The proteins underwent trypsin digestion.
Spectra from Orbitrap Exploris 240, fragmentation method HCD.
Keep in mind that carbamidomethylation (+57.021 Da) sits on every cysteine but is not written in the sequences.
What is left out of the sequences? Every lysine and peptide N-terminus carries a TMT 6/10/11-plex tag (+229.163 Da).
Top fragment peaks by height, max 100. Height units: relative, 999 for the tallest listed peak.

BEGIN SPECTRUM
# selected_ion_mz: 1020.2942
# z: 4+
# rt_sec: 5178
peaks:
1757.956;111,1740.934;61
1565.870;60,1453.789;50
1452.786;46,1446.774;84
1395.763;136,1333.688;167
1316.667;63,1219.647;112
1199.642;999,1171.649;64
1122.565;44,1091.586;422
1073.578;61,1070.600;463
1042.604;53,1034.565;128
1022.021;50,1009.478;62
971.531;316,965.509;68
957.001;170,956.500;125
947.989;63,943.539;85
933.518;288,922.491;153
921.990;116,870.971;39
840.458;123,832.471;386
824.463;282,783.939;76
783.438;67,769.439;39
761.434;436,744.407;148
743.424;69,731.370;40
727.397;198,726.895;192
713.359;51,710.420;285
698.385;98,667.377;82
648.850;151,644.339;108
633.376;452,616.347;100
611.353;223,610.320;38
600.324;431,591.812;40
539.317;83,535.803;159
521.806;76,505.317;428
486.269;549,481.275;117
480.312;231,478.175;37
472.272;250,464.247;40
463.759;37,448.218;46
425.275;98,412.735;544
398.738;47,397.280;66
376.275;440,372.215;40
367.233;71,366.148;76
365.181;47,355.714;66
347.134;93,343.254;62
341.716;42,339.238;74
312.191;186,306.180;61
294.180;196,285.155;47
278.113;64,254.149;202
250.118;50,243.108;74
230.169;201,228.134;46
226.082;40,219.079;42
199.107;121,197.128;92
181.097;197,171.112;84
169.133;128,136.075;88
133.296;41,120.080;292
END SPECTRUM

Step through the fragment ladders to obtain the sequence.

The neutral mass of the precursor (m/z 1020.2942, 4+) is 4077.148 Da.

The y series goes from the C-terminus, and its starting value is water plus a proton (19.018):
y1 376.275: +357.257 = K(+229.16)
y2 505.317: +129.042 = E
y3 633.376: +128.059 = Q
y4 761.434: +128.058 = Q
y5 832.471: +71.037 = A
y6 933.518: +101.047 = T
y7 1034.565: +101.047 = T
y8 1091.586: +57.021 = G
y9 1219.647: +128.061 = Q
y10 1333.688: +114.041 = N
y11 1446.774: +113.086 = L/I
y? 1757.956: +311.182 = a gap of unknown composition
Beyond the last y ion, up to the whole peptide (MH+): 2320.20 = a gap of unknown composition

Starting from a proton (1.007), the b series reads from the N-terminus:
b1 343.254: +342.247 = L/I with the terminal +229.16
b2 480.312: +137.058 = H
b3 611.353: +131.041 = M
b4 710.420: +99.067 = V
b5 824.463: +114.043 = N
b6 971.531: +147.068 = F
b7 1070.600: +99.069 = V
b8 1199.642: +129.042 = E
b10 1395.763: +196.121 = a gap that may be P + V (this step gives no order)
b11 1452.786: +57.023 = G
b12 1565.870: +113.084 = L/I

Across the two ladders, b 1565.870 to the complement of y 1757.956: 755.34 = a gap of unknown composition

The steps fix LHMVNFVE<gap 196.121>GL<gap 755.34><gap 311.182>LNQGTTAQQEK, where a mass stands for residues that they leave open. I and L are not distinguished.

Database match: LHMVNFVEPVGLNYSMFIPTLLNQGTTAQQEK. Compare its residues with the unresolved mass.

196.121 Da is PV, whose residues add up to 196.121.
755.34 Da is NYSMFI, whose residues add up to 755.331.
311.182 Da is PTL, whose residues add up to 311.185.
Total: 4077.147 Da calculated, 4077.148 Da from the precursor.

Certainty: confident
Matched peaks: 376.275 [y1 +K]; 505.317 [y2 +E]; 633.376 [y3 +Q]; 761.434 [y4 +Q]; 832.471 [y5 +A]; 933.518 [y6 +T]; 1034.565 [y7 +T]; 1091.586 [y8 +G]; 1219.647 [y9 +Q]; 1333.688 [y10 +N]; 1446.774 [y11 +L]; 1757.956 [y14 +PTL]; 343.254 [b1 +L]; 480.312 [b2 +H]; 611.353 [b3 +M]; 306.180 [b3++]; 710.420 [b4 +V]; 355.714 [b4++]; 824.463 [b5 +N]; 412.735 [b5++]; 971.531 [b6 +F]; 486.269 [b6++]; 1070.600 [b7 +V]; 535.803 [b7++]; 1199.642 [b8 +E]; 600.324 [b8++]; 648.850 [b9++ +P]; 1395.763 [b10 +V]; 698.385 [b10++]; 1452.786 [b11 +G]; 726.895 [b11++]; 1565.870 [b12 +L]; 783.438 [b12++]; 840.458 [b13++ +N]; 921.990 [b14++ +Y]; 965.509 [b15++ +S]; 616.347 [y3-NH3]; 743.424 [y4-H2O]; 744.407 [y4-NH3]; 372.215 [y4-H2O++]; 1073.578 [y8-H2O]; 1316.667 [y10-NH3]; 1740.934 [y14-NH3]; 870.971 [y14-NH3++]; 591.812 [b8-NH3++]; 956.500 [b15-H2O++]; 957.001 [b15-NH3++]; 1022.021 [b16-H2O++]; 943.539 [a6]; 1042.604 [a7]; 1171.649 [a8]; 169.133 [internal PV-CO]; 171.112 [internal GL]; 181.097 [internal PT-H2O]; 197.128 [internal PV]; 199.107 [internal PT]; 219.079 [internal SM]; 228.134 [internal LN]; 243.108 [internal NQ]; 250.118 [internal NY-CO]; 254.149 [internal PVG]; 278.113 [internal NY]; 285.155 [internal GLN]; 294.180 [internal IPT-H2O]; 312.191 [internal IPT]; 366.148 [internal SMF]; 367.233 [internal PVGL]; 425.275 [internal IPTL]; 448.218 [internal GLNY]; 481.275 [internal PVGLN]; 539.317 [internal PTLLN]; 644.339 [internal PVGLNY]; 667.377 [internal PTLLNQ]; 120.080 [imm(F)]; 136.075 [imm(Y)]; 230.169 [whole tag]; 727.397 [b11++ isotope]; 783.939 [b12++ isotope]; 922.491 [b14++ isotope]; 1453.789 [b11 isotope]